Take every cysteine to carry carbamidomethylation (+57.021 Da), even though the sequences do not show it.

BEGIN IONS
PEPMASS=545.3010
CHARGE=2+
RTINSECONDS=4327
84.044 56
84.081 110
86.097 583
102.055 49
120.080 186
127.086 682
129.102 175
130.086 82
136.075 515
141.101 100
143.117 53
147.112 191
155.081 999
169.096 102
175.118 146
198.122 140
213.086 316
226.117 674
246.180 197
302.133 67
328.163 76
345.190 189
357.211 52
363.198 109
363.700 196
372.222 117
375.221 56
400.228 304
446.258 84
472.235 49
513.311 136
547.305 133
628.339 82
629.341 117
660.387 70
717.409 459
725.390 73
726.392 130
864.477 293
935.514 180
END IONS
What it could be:
1) GPAFGLTAEVK (prob. 0.99)
Mods: none; Molecular formula: C50H80N12O15; Calculated monoisotopic mass: 1088.5866 Da; Mass error: +0.8 ppm; Cleavages seen: 9 of 10; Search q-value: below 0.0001; Protein: Calponin (cnn2, A0A671UK19); Species: Sparus aurata; Neutral mass: 1088.587 Da
Annotation: 155.081 b2, 127.086 a2, 226.117 b3, 86.097 immonium L/I, 717.409 y7, 864.477 y8, 246.180 y2, 147.112 y1, 120.080 immonium F, 935.514 y9, 129.102 y1-H2O, 198.122 a3, 547.305 y5, 84.081 immonium K-NH3, 169.096 internal-PA, 141.101 internal-PA-CO, 446.258 y4, 130.086 y1-NH3, 660.387 y6, 302.133 internal-TAE, 84.044 immonium E-H2O, 375.221 y3, 357.211 y3-H2O, 102.055 immonium E

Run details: The sample was obtained from Sparus aurata. The sample: material: skin mucus; treatment: hypoxia. The digestion used trypsin. Spectra were acquired on Q Exactive.